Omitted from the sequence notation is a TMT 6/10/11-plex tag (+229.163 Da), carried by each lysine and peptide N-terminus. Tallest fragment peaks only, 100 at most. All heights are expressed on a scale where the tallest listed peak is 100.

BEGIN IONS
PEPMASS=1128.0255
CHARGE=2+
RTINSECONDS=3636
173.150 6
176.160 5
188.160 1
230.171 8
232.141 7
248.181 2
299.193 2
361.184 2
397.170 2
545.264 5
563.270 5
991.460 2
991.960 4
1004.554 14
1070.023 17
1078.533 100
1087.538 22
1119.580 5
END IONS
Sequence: S(ph)MDELNHDFQALALEGR
ID confidence: 0.90
Calculated monoisotopic mass: 2254.0292 Da | Backbone bonds with an ion: 5 of 16 | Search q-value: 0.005 | Source protein: Pumilio homolog 1 (PUM1, Q14671) | Precursor neutral mass: 2254.036 Da
Assignments: 232.141 [y2], 361.184 [y3], 1004.554 [y9], 1119.580 [y10], 397.170 [b1], 545.264 [b3-H3PO4], 230.171 [cleaved tag]

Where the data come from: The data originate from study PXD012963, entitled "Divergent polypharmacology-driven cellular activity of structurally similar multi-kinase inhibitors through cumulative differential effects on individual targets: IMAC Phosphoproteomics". Organism(s): Homo sapiens. Conditions of this sample: strain: NCI-H1155; material: cells; health: lung cancer cell line; dose: 1 µM; time: 3 h; extract: IMAC phosphopeptide enrichment; tmt channels: DMSO vehicle, foretinib, cabozantinib (duplicates each). Digested with trypsin. Recorded on Q Exactive.